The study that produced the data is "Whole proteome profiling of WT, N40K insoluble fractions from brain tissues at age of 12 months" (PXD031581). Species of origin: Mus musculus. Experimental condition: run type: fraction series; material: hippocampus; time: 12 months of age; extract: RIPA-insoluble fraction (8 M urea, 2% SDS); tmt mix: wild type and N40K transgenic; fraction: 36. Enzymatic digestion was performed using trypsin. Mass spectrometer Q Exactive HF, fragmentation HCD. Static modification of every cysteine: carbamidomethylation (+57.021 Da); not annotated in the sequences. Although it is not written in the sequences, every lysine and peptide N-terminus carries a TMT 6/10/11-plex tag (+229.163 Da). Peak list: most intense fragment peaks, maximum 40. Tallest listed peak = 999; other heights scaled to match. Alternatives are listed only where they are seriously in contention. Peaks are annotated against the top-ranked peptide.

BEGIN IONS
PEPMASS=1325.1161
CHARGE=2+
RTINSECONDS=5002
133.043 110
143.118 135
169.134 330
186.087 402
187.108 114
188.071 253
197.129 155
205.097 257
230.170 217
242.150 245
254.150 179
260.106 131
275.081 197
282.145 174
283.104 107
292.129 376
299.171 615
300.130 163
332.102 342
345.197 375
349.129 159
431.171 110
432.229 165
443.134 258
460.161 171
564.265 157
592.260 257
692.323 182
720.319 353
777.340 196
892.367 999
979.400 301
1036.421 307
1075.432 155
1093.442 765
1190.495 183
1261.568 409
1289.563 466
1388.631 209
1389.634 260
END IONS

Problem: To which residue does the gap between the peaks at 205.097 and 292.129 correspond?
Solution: They sit 87.032 apart, and that matches serine (S) (residue mass 87.032).

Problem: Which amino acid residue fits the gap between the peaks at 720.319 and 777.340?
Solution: The interval measures 57.021 and matches glycine (G), residue mass 57.021.

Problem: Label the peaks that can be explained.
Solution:
b6: 892.367
b9: 1093.442
int(GQL): 299.171
b11: 1289.563
a11: 1261.568
int(QG): 186.087
y2: 292.129
b1: 345.197
b4: 720.319
int(CNG): 332.102
int(PV-28): 169.134
b8: 1036.421
b7: 979.400
b12 isotope: 1389.634
b3: 592.260
y1: 205.097
int(QL): 242.150
whole tag: 230.170
b12: 1388.631
int(CN): 275.081
b5: 777.340
b10: 1190.495
a4: 692.323
int(GPV): 254.150
int(CNGQ): 460.161
b2: 432.229
int(NGQ): 300.130
a3: 564.265
b9-18: 1075.432
int(PV): 197.129
int(VC): 260.106
int(VS): 187.108
int(VCNG): 431.171
immonium C(cam): 133.043

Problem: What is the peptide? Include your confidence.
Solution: DSCQGDSGGPVVCNGQLQGIVSW
Est. probability: 99%